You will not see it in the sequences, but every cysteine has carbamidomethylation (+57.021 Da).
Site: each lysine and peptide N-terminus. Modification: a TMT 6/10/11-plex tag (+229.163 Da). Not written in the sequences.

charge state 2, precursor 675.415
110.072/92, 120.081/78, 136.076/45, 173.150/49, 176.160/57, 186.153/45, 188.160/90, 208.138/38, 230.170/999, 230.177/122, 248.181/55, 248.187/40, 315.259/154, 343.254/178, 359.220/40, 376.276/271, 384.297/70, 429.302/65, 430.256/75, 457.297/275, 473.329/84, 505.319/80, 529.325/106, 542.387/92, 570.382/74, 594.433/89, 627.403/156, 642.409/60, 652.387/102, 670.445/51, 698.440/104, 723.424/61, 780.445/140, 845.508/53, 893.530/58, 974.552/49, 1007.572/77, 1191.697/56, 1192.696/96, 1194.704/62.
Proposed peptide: LNLGAFEK
Estimated probability: 99%
Modified residues: only the fixed ones; Intensity explained: 69%; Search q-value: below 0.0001; Species: Homo sapiens
Peak annotations:
120.08	imm(F)
230.17	intact tag
315.26	a1
343.25	b1
376.28	y1
429.30	a2
457.30	b2
505.32	y2
542.39	a3
570.38	b3
627.40	b4
652.39	y3
670.45	a5
698.44	b5
723.42	y4
780.45	y5
845.51	b6
893.53	y6
974.55	b7
1007.57	y7

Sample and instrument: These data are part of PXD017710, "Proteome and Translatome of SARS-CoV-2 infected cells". Source species: Homo sapiens. Experimental condition: run type: fraction series; material: cells; fraction: 6. Peptides were generated by digestion with trypsin. The instrument in this experiment was Q Exactive HF; ions were fragmented by HCD.